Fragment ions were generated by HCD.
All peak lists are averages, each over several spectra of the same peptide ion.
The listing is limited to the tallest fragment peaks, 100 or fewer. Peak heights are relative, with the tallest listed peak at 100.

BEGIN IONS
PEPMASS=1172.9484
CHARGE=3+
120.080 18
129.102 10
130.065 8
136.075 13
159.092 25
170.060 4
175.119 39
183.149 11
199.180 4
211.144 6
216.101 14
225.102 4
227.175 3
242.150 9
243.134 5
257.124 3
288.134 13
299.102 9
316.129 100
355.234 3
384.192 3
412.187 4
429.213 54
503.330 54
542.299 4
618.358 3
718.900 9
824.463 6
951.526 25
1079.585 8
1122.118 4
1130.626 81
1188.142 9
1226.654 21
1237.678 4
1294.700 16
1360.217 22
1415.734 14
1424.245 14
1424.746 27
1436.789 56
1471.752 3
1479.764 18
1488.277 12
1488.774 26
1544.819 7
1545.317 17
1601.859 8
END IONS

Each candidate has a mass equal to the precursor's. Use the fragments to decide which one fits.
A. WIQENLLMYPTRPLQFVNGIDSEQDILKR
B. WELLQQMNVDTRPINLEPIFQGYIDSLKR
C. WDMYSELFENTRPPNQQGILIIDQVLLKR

WELLQQMNVDTRPINLEPIFQGYIDSLKR, choice B. A count of matched b and y ions gives 2 for A, 19 for B and 1 for C.

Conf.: almost certain
What each peak is:
316.13 b2
1130.63 y19 2+
1436.79 y12
503.33 y4
429.21 b3
175.12 y1
1424.75 y24 2+ isotope
1488.77 y25 2+ isotope
159.09 Imm-W
951.53 y8
1360.22 y23 2+
1226.65 y10
120.08 Imm-F
1479.76 y25-NH3 2+
1545.32 y26 2+ isotope
1294.70 y22 2+
1415.73 y24-NH3 2+
1424.25 y24 2+
136.08 Imm-Y
288.13 a2
1488.28 y25 2+
183.15 int PI-CO
242.15 int LQ
1188.14 y20 2+
718.90 y12 2+
1079.59 y9
1544.82 y26 2+
211.14 int PI
243.13 int EL
542.30 b4
1122.12 y19-NH3 2+
1237.68 y21 2+
199.18 int LL-CO
257.12 int QQ
618.36 y5
355.23 int LLQ
227.18 int LL